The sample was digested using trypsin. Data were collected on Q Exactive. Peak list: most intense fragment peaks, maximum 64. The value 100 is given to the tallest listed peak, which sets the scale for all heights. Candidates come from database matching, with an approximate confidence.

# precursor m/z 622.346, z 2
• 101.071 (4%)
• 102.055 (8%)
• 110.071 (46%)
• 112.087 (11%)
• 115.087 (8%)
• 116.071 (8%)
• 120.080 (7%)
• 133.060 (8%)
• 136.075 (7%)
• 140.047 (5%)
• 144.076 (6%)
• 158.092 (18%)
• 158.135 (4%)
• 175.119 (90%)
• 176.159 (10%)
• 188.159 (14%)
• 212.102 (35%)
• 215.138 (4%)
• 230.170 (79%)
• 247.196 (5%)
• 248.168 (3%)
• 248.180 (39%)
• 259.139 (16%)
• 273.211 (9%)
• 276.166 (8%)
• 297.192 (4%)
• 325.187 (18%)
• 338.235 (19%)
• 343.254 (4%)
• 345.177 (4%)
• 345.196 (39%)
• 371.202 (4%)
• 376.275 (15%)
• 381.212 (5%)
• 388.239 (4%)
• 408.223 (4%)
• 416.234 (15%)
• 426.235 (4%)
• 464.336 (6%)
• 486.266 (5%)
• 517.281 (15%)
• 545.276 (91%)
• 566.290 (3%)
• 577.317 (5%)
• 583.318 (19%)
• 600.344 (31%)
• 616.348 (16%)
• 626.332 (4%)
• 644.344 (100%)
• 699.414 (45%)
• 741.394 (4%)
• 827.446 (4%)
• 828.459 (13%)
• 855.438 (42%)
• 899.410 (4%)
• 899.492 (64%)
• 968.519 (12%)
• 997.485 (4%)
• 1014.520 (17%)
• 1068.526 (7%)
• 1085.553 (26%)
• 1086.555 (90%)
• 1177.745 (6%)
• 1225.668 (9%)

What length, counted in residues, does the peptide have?
The peptide has 9 residues.

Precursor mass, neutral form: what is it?
Result 1242.677 Da; calc: (m/z − 1.00728) × 2.

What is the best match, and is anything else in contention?
[+229.1629]-DAEVPNLTR
How sure: very high
Competing matches: none

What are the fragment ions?
102.055,immonium E
112.087,immonium R-NH3
158.092,y1-NH3
175.119,y1
212.102,internal PN
215.138,internal LT
230.170,whole tag
259.139,y2-NH3
276.166,y2
325.187,internal PNL
345.196,b1
388.239,a2
416.234,b2
426.235,internal PNLT
486.266,y4-NH3
517.281,a3
545.276,b3
583.318,y5-NH3
600.344,y5
616.348,a4
626.332,b4-H2O
644.344,b4
699.414,y6
741.394,b5
827.446,a6
828.459,y7
855.438,b6
899.492,y8
968.519,b7

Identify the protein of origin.
Iodotyrosine deiodinase (v1g105379, A7S5D9), residues 246 to 254 (shared; other genes: 1).

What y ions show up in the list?
y1, y2, y5, y6, y7 and y8.

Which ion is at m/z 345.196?
What appears at m/z 345.196 is b1, namely the first residue (D), charge 1+.

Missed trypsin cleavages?
Missed sites: 0.